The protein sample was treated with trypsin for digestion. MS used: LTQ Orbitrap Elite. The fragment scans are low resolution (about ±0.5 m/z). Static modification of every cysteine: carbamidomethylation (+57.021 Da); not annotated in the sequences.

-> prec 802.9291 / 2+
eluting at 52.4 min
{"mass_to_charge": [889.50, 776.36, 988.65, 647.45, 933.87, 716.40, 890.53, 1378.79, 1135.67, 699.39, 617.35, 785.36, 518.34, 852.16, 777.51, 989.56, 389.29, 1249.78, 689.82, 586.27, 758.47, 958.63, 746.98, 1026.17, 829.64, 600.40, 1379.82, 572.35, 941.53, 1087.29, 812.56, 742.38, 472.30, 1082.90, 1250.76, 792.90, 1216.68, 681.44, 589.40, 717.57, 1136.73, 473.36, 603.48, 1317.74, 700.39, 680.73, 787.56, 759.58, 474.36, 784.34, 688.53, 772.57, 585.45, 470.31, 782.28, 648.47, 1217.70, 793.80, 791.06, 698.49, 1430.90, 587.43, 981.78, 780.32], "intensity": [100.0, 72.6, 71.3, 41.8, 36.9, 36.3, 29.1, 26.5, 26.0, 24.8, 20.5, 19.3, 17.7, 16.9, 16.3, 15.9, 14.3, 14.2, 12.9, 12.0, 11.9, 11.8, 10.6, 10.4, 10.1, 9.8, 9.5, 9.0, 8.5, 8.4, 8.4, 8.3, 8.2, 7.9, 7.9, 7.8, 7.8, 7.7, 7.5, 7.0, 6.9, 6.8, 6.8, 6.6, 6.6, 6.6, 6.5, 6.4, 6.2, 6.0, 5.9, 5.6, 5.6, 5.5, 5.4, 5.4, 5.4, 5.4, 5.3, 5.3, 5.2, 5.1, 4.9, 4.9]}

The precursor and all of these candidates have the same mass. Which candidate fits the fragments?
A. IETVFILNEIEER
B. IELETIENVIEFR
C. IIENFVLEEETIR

The peptide is IIENFVLEEETIR (C). Ion types: b and y; matched: 2 for A, 7 for B and 19 for C.

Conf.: 0.99
Assignments:
mz,ion
389.29,y3
470.31,b4
518.34,y4
589.40,a5
600.40,b5-NH3
617.35,b5
647.45,y5
648.47,y5 13C
688.53,a6
689.82,y11++
698.49,b6-H2O
699.39,b6-NH3
700.39,b6-NH3 13C
716.40,b6
717.57,b6 13C
758.47,y6-H2O
759.58,y6-H2O 13C
776.36,y6
777.51,y6 13C
812.56,b7-NH3
829.64,b7
889.50,y7
890.53,y7 13C
941.53,b8-NH3
958.63,b8
988.65,y8
989.56,y8 13C
1135.67,y9
1136.73,y9 13C
1216.68,b10
1217.70,b10 13C
1249.78,y10
1250.76,y10 13C
1317.74,b11
1378.79,y11
1379.82,y11 13C
1430.90,b12